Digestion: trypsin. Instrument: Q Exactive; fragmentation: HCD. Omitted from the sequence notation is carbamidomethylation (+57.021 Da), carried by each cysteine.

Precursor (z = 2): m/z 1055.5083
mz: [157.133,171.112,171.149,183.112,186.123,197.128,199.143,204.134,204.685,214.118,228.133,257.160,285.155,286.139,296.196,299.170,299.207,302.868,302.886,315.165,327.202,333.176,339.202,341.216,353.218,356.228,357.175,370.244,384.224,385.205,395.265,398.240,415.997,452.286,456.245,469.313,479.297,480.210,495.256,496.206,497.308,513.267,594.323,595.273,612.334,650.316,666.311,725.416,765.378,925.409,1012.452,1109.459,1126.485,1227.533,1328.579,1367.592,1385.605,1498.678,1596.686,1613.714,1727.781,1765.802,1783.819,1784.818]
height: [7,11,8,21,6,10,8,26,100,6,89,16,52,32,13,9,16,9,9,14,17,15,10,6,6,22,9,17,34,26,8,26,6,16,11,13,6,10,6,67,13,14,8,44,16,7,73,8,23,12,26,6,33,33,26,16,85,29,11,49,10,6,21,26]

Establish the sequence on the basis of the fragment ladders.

Precursor record: m/z 1055.5083 | charge 2+ | neutral mass 2109.002 Da.

y fragments, read from the C-terminus, starting with one water and one proton (19.018):
y2 204.134: +185.116 = a gap that could be G + K
y3 333.176: +129.042 = E
y4 496.206: +163.030 = M(+31.99)
y5 595.273: +99.067 = V
y6 666.311: +71.038 = A
y7 765.378: +99.067 = V
y8 925.409: +160.031 = C(+57.02)
y9 1012.452: +87.043 = S
y10 1126.485: +114.033 = N
y11 1227.533: +101.048 = T
y12 1328.579: +101.046 = T
y13 1385.605: +57.026 = G
y14 1498.678: +113.073 = L/I
y15 1613.714: +115.036 = D
y17 1783.819: +170.105 = a gap that could be A + V, or G + L/I
MH+ - last y ion: 326.19 = a gap (residues unknown)

Take a proton (1.007) as the start and read the b series from the N-terminus:
b ion 228.133: +227.126 = a gap that could be A + R, or L/I + N, or Q + V
b ion 327.202: +99.069 = V
b ion 384.224: +57.022 = G
b ion 497.308: +113.084 = L/I
b ion 612.334: +115.026 = D
b ion 725.416: +113.082 = L/I

Result: (227.126 Da)VGLDLGTTNSCVAVM(+31.99)E(185.116 Da), incomplete where a mass is shown. L stands for leucine or isoleucine, which have the same mass.

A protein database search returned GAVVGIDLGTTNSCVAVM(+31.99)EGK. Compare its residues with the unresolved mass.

227.126 = GAV (calculated 227.127)
185.116 = GK (calculated 185.116)
Peptide mass: 2109.008 Da (calculated).

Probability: 90%
What each peak is: y2 (204.134); y3 (333.176); y4 (496.206); y5 (595.273); y6 (666.311); y7 (765.378); y8 (925.409); y9 (1012.452); y10 (1126.485); y11 (1227.533); y12 (1328.579); y13 (1385.605); y14 (1498.678); y15 (1613.714); y17 (1783.819); b3 (228.133); b4 (327.202); b5 (384.224); b6 (497.308); b7 (612.334); b8 (725.416); y2-H2O (186.123); y3-H2O (315.165); y10-NH3 (1109.459); y13-H2O (1367.592); y15-NH3 (1596.686); y17-H2O (1765.802); b6-H2O (479.297); b7-H2O (594.323); a4 (299.207); a5 (356.228); a6 (469.313); AV internal (171.112); VV-CO internal (171.149); VV internal (199.143); GID internal (286.139); VGID internal (385.205); y17+i (1784.818)